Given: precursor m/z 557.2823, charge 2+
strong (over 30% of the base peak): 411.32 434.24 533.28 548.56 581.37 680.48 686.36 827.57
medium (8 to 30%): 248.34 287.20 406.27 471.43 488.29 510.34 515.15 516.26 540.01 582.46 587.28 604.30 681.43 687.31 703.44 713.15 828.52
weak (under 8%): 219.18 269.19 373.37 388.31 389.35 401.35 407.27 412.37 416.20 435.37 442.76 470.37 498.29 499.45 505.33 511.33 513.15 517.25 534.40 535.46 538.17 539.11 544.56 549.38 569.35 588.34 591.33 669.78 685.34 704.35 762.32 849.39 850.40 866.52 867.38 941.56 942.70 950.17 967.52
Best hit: DGNFVAVYTK
Certainty: 99%
Matched intensity: 83% | Bond coverage: 8 of 9 | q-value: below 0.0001 | Observed mass: 1112.550 Da | Residues the ladder does not order: D1-G2
Marked peaks: y2 at 248.34 | y3 at 411.32 | y4 at 510.34 | y5 at 581.37 | y6 at 680.48 | y7 at 827.57 | y8 at 941.56 | y8^2+ at 471.43 | b3 at 287.20 | b4 at 434.24 | b5 at 533.28 | b6 at 604.30 | b7 at 703.44 | b8 at 866.52 | b9 at 967.52 | b3-18 at 269.19 | b4-18 at 416.20 | b5-17 at 516.26 | b6-17 at 587.28 | b7-18 at 685.34 | b7-17 at 686.36 | b8-17 at 849.39 | a4 at 406.27 | a5 at 505.33 | precursor-18^2+ at 548.56 | y3 isotope at 412.37 | b4 isotope at 435.37 | y4 isotope at 511.33 | b5-17 isotope at 517.25 | b5 isotope at 534.40 | y5 isotope at 582.46 | b6-17 isotope at 588.34 | y6 isotope at 681.43 | b7-17 isotope at 687.31 | b7 isotope at 704.35 | y7 isotope at 828.52 | b8-17 isotope at 850.40

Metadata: The study's record names Bathymodiolus thermophilus and Bathymodiolus azoricus. Protein cleavage by trypsin. Fragment m/z values are accurate only to about 0.5.